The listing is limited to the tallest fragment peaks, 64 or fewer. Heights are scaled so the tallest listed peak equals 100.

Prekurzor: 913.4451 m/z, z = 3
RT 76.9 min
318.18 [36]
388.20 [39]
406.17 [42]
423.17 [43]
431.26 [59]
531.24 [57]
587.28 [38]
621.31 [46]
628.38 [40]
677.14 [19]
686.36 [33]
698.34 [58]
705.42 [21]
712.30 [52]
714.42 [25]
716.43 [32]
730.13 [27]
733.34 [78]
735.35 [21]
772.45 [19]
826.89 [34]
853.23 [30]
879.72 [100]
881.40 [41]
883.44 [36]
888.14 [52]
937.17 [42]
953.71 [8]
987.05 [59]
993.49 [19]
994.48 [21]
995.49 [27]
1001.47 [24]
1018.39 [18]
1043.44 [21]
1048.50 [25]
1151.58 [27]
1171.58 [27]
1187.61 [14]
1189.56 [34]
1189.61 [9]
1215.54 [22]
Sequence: AGYMPVNFLTDNDITGGNSGSPVLNGK, very likely
Modified residues: none | Theoretical neutral mass: 2737.3017 Da | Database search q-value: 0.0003 | Observed mass: 2737.313 Da | Stretches of unproven order: A1-M4, P5-N7, F8-L9, T10-I14, T15-G20, S21-V23, N25-K27
Fragment annotation:
m/z 318.18: y3
m/z 423.17: b4
m/z 431.26: y4
m/z 714.42: y7
m/z 733.34: b7
m/z 993.49: b9
m/z 994.48: y20-H2O²⁺
m/z 1187.61: y13

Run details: Biological source: Flavobacterium johnsoniae. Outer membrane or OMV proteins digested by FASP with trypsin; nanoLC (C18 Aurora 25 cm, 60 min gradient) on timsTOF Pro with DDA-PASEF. The sample: medium: CYE medium. Protease for the digest: trypsin. The measurements were made on timsTOF Pro.